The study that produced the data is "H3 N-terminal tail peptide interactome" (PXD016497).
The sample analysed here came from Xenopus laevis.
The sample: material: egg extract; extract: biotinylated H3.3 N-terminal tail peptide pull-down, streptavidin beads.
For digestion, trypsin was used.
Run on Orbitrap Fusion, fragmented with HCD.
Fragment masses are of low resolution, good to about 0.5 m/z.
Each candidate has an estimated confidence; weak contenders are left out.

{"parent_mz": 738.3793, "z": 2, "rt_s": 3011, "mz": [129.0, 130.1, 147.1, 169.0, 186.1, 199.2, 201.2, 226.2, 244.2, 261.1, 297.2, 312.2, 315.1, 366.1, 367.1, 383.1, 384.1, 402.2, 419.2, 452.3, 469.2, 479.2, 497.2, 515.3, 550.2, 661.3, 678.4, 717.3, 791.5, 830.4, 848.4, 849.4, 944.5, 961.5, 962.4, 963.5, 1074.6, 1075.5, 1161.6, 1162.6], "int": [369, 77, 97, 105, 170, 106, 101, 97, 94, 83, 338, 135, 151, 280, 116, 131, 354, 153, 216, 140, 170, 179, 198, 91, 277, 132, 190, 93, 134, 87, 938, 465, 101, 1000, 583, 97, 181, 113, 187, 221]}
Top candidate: EGQSIIGLQMGTNK, probability 0.99
Elemental formula: C61H106N18O22S | Calculated monoisotopic mass: 1474.7450 Da | Source protein: Transgelin (tagln2.L, A0A1L8FCQ5) | Precursor neutral mass: 1474.744 Da | Order taken from the database: E1-Q3, G11-T12
Labelled peaks: 129.0: y1-H2O+; 147.1: y1+; 169.0: b2-H2O+; 244.2: y2-NH3+; 261.1: y2+; 297.2: b3-H2O+; 315.1: b3+; 384.1: b4-H2O+; 402.2: b4+; 419.2: y4+; 497.2: b5-H2O+; 515.3: b5+; 550.2: y5+; 661.3: y6-NH3+; 678.4: y6+; 791.5: y7+; 830.4: y8-H2O+; 848.4: y8+; 849.4: y8+ 13C; 944.5: y9-NH3+; 961.5: y9+; 962.4: y9+ 13C; 1074.6: y10+; 1075.5: y10+ 13C; 1161.6: y11+